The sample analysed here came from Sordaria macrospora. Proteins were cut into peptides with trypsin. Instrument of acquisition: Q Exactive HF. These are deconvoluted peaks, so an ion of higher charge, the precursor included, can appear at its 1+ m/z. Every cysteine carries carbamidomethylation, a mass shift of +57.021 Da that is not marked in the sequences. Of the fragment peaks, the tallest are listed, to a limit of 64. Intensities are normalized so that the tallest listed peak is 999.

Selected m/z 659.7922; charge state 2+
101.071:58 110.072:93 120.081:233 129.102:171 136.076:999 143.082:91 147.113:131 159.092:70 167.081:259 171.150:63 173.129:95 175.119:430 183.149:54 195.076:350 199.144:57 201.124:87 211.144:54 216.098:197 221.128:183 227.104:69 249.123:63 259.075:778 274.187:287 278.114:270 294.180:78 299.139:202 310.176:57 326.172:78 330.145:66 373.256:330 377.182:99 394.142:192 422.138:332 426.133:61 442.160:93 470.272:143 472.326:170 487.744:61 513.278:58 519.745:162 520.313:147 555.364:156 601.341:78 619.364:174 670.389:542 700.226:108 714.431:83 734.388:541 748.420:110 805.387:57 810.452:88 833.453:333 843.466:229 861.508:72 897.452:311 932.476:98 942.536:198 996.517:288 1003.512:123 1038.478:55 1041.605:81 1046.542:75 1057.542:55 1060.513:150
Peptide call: (-17.03)-QM(+15.99)YYDM(+15.99)VVVR
Confidence: firm, 99%
Intensity explained: 59%
Bonds covered: 8 of 9
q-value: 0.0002
From protein: Pyruvate dehydrogenase E1 component subunit alpha, mitochondrial (SMACR_05316, A0A8S8ZWJ1)
Taxon: Sordaria macrospora
Neutral mass: 1317.570 Da
Residues the ladder does not order: Q1-M2
Annotation:
immonium Y	136.076
b2	259.075
y6-CH4SO	670.389
y6	734.388
y1	175.119
b2-CH4SO	195.076
y7-CH4SO	833.453
b3	422.138
y3	373.256
y7	897.452
y8-CH4SO	996.517
y2	274.187
a3	394.142
y5	619.364
y4	472.326
y5-CH4SO	555.364
y8	1060.513
b5	700.226
internal YYD	442.160
internal VV-CO	171.150
internal YDM(+15.99)	426.133
immonium Q	101.071
internal VV	199.144